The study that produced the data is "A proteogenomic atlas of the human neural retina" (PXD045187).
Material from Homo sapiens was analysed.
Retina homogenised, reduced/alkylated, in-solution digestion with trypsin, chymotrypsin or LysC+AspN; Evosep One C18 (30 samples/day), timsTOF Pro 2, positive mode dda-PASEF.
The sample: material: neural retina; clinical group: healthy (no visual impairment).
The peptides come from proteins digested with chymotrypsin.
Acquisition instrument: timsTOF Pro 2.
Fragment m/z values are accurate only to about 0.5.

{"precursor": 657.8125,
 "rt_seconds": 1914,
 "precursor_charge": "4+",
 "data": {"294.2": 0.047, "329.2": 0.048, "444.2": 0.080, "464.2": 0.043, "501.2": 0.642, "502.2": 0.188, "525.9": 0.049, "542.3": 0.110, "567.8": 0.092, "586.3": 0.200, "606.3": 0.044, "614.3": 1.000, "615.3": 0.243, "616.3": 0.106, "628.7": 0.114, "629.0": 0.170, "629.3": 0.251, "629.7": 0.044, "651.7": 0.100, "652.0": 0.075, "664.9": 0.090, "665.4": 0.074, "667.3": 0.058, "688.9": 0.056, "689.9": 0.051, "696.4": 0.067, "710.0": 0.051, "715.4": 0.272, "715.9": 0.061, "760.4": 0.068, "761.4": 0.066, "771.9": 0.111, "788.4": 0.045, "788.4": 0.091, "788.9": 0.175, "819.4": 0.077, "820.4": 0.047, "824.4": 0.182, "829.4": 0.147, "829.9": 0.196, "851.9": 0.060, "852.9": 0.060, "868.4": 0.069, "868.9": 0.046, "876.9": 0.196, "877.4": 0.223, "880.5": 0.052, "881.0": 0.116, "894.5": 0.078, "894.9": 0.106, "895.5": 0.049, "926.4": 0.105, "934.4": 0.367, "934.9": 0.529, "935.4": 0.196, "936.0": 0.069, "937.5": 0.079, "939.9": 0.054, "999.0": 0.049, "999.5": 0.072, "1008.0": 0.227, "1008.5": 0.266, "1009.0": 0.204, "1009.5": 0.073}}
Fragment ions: 294.2 -> y2; 329.2 -> b3; 444.2 -> b4; 501.2 -> b5; 502.2 -> b5 M+1; 567.8 -> y9 2+; 586.3 -> a6; 614.3 -> b6; 615.3 -> b6 M+1; 688.9 -> y11 2+; 819.4 -> y13 2+; 876.9 -> y14 2+; 934.9 -> y15 2+; 1008.5 -> y16 2+
Rank 1: RGDDGIFDDNFIEERKQGLEQF
P(correct): 0.99
Other candidates: -
Calculated mass: 2627.2252 Da | Intensity explained: 41% | Backbone bonds with an ion: 10 of 21 | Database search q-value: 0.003 | Taxon: Homo sapiens